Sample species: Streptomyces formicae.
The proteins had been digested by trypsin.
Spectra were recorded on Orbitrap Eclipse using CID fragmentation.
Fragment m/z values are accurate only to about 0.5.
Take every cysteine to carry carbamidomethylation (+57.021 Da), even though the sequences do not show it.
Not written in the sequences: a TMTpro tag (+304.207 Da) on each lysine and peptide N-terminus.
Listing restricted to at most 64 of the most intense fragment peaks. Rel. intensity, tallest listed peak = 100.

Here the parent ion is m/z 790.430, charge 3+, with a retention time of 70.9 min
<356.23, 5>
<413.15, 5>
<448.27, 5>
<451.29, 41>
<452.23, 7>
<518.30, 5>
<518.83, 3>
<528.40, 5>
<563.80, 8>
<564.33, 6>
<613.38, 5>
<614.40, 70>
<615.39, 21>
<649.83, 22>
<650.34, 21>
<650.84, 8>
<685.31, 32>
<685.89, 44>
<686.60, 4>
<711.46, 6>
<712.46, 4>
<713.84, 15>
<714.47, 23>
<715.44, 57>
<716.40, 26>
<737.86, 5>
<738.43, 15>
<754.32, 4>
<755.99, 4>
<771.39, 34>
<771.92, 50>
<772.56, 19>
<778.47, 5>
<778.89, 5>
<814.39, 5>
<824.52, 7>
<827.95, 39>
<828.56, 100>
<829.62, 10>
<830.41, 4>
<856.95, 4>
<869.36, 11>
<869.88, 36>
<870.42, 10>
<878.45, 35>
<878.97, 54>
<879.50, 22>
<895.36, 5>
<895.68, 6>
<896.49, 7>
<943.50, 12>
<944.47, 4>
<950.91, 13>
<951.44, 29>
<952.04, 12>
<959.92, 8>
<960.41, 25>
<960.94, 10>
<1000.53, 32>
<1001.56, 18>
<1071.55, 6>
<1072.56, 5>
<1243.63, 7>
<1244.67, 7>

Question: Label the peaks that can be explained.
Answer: 356.23 b(4)^2; 448.27 b(6)^2; 451.29 y(1); 452.23 y(1) M+1; 528.40 b(7)^2; 563.80 b(8)^2; 613.38 y(9)-H2O^2; 614.40 y(2); 615.39 y(2) M+1; 649.83 b(10)^2; 685.31 b(11)^2; 711.46 b(4); 713.84 b(12)^2; 715.44 y(3); 716.40 y(3) M+1; 737.86 y(11)^2; 771.39 b(13)^2; 824.52 b(5); 827.95 b(14)^2; 828.56 y(4); 829.62 y(4) M+1; 878.45 b(15)^2; 895.68 b(6); 943.50 y(5); 944.47 y(5) M+1; 950.91 b(16)-H2O^2; 960.41 b(16)^2; 1000.53 y(6); 1001.56 y(6) M+1; 1071.55 y(7); 1072.56 y(7) M+1; 1243.63 y(9)

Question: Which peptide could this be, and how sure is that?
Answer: HGLVLACAGDAGDLTYK
Reliability: firm, 99%

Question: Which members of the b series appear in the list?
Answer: b4, b5, b6, b7, b8, b10, b11, b12, b13, b14, b15 and b16.

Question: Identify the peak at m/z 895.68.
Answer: The peak at m/z 895.68 comes from b(6), that is, the first 6 residues (HGLVLA), charge 1+.